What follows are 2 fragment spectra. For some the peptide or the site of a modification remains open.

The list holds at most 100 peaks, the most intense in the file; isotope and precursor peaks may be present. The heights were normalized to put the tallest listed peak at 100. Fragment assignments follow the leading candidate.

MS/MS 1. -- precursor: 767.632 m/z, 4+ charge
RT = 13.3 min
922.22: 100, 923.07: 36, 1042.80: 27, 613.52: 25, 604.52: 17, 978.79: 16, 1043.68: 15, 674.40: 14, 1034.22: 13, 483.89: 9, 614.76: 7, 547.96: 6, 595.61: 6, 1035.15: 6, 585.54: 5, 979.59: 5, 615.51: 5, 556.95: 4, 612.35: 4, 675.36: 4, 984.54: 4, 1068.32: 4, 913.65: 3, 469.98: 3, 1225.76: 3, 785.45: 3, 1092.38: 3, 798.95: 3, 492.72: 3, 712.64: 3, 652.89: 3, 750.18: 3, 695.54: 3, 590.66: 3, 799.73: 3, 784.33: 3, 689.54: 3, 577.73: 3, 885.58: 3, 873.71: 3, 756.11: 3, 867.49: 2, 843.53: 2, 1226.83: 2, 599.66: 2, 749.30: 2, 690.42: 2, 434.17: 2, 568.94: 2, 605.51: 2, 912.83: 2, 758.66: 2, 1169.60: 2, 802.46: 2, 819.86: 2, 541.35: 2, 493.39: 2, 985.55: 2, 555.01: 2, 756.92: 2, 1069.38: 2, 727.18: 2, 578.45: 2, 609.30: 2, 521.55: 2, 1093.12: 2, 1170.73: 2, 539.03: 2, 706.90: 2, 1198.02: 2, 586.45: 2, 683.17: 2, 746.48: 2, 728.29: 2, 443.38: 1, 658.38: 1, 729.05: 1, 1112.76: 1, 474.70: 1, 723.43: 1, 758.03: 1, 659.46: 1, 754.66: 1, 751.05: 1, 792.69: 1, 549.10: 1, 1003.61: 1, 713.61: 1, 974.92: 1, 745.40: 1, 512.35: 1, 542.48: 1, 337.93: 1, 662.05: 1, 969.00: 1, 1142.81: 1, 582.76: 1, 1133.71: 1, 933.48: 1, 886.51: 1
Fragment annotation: 674.40 y6, 922.22 y17^2+, 978.79 y18^2+, 1042.80 y19^2+, 612.35 b8, 784.33 b10, 885.58 b11, 984.54 b12, 1225.76 b14, 613.52 b14^2+, 785.45 y7-NH3, 867.49 b11-H2O, 483.89 b12-H2O^2+, 604.52 b14-H2O^2+, 675.36 y6 iso1, 886.51 b11 iso1, 985.55 b12 iso1, 1226.83 b14 iso1
Assignment: GRGAAGAAN[Deamidated]GTVQLPPYAHTTAAMQPSQQSK
Estimated confidence: 0.95

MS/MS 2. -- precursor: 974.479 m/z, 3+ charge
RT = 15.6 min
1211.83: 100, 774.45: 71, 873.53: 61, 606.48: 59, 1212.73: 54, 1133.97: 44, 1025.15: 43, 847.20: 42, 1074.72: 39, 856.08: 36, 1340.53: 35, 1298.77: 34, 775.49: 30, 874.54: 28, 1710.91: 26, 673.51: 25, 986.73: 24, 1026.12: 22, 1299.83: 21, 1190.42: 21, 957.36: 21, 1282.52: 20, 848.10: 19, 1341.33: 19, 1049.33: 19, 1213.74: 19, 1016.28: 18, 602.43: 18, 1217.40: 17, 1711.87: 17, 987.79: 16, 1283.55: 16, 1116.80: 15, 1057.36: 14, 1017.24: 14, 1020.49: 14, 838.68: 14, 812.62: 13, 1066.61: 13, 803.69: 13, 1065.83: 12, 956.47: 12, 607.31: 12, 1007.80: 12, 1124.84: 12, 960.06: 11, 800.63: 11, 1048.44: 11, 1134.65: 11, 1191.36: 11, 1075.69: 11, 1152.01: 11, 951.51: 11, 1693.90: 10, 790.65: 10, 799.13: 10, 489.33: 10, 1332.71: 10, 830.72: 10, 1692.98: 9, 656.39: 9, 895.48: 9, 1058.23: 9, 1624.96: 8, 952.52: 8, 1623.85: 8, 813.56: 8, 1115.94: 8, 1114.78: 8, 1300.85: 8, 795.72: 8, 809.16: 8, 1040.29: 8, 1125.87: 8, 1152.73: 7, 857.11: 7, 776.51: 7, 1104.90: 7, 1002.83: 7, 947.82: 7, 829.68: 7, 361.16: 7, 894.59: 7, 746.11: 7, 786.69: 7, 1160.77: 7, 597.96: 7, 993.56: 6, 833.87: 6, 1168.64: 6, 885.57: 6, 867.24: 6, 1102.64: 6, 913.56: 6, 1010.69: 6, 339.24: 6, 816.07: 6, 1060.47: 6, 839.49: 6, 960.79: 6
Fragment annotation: 361.16 y3, 489.33 y4, 602.43 y5, 673.51 y6, 774.45 y7, 873.53 y8, 986.73 y9, 1114.78 y10, 1211.83 y11, 606.48 y11^2+, 1298.77 y12, 786.69 y14^2+, 951.51 y17^2+, 1133.97 y21^2+, 1190.42 y22^2+, 1340.53 y25^2+, 656.39 b6, 1623.85 b15, 812.62 b15^2+, 1710.91 b16, 856.08 b16^2+, 1025.15 b19^2+, 1074.72 b20^2+, 1160.77 b22^2+, 1217.40 b23^2+, 1332.71 b13-H2O, 803.69 b15-H2O^2+, 1693.90 b16-NH3, 847.20 b16-H2O^2+, 895.48 b17-H2O^2+, 1016.28 b19-H2O^2+, 1065.83 b20-H2O^2+, 1020.49 b10 or y18^2+, 775.49 y7 iso1, 874.54 y8 iso1, 987.79 y9 iso1, 1212.73 y11 iso1, 1299.83 y12 iso1, 1624.96 b15 iso1, 1711.87 b16 iso1
Assignment: NQN[Deamidated]GQLGLGHTNDC[Carbamidomethyl]LSPQLVTALQGER
Estimated confidence: 0.80
Close rivals: N[Deamidated]QNGQLGLGHTNDC[Carbamidomethyl]LSPQLVTALQGER, probability 0.10
The peaks do not settle the modification site.

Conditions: The analysed material came from Chlamydomonas reinhardtii. Proteolytic enzyme: trypsin. Mass spectrometer: LTQ Orbitrap. Fragmentation method: CID. Fragment tolerance: 0.5 m/z.